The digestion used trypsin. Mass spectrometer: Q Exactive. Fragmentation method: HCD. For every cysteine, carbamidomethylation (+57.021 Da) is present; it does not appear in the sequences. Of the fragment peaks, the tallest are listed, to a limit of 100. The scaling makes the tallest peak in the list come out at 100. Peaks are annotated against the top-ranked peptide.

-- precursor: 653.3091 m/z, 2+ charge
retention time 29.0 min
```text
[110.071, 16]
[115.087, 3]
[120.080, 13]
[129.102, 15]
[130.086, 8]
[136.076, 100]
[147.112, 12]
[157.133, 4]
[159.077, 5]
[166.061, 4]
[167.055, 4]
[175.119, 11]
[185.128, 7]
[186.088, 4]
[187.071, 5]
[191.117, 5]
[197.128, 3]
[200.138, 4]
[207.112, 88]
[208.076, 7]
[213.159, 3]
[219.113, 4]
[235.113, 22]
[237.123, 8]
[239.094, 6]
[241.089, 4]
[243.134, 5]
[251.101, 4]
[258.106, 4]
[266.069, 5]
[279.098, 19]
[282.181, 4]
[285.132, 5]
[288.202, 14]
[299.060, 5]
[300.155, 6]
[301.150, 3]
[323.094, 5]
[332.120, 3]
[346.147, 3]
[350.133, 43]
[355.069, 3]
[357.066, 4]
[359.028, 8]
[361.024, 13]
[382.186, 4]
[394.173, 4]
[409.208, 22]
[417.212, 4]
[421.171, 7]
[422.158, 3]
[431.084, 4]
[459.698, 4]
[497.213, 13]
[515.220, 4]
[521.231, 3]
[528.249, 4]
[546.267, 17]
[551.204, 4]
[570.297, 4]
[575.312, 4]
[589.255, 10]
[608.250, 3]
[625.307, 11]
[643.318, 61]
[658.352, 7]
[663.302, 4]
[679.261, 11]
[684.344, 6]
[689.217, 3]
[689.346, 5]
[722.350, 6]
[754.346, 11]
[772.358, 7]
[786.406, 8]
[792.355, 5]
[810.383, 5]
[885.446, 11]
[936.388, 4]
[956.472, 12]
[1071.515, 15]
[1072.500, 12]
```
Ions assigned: 110.071 Imm-H, 120.080 Imm-F, 129.102 y1-H2O, 130.086 y1-NH3, 136.076 Imm-Y, 147.112 y1, 157.133 AL-CO internal, 159.077 DA-CO internal, 185.128 AL internal, 187.071 DA internal, 207.112 a2, 243.134 LE internal, 251.101 YD-CO internal, 279.098 YD internal, 285.132 HF internal, 300.155 DAL internal, 332.120 b3-H2O, 350.133 b3, 382.186 PHF internal, 409.208 y3, 421.171 b4, 497.213 PHFD internal, 528.249 y4-H2O, 546.267 y4, 625.307 y5-H2O, 643.318 y5, 663.302 b6, 754.346 y6-H2O, 772.358 y6, 885.446 y7, 956.472 y8, 1071.515 y9
Potential peptides: {"AYDALEPHFDK": "almost certain, 99%"}
Chemical formula: C60H84N14O19
Mass error: -0.1 ppm
Bond coverage: 8 of 10
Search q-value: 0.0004
Specificity: one end was not made by the enzyme
Order taken from the database: A1-Y2, F9-D10